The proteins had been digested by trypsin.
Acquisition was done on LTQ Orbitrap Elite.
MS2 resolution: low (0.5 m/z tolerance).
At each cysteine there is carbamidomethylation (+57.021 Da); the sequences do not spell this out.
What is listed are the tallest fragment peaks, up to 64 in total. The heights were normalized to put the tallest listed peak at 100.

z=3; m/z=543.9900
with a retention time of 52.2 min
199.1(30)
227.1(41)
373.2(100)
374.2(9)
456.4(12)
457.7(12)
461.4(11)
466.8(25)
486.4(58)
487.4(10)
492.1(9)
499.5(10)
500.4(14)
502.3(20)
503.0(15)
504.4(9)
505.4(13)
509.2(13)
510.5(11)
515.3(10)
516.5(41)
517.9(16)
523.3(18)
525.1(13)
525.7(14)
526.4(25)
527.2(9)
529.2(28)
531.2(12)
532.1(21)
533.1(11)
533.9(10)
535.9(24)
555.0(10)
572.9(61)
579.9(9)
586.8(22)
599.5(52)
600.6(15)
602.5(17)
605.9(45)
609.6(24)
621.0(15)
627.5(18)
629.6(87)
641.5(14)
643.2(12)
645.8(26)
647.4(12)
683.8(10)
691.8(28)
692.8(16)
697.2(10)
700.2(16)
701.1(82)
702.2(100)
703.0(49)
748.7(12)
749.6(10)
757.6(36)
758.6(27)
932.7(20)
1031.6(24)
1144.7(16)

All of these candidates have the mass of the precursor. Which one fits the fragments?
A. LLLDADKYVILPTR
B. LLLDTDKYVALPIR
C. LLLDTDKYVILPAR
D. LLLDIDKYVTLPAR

A, sequence LLLDADKYVILPTR.

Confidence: 99%
Peak annotations: 199.1: a2, 227.1: b2, 373.2: y3, 374.2: y3 isotope, 466.8: b8²⁺, 486.4: y4, 487.4: y4 isotope, 516.5: b9²⁺, 526.4: b5, 527.2: b5 isotope, 572.9: b10²⁺, 599.5: y5, 600.6: y5 isotope, 629.6: b11²⁺, 641.5: b6, 645.8: y11²⁺, 702.2: y12²⁺, 932.7: b8, 1031.6: b9, 1144.7: b10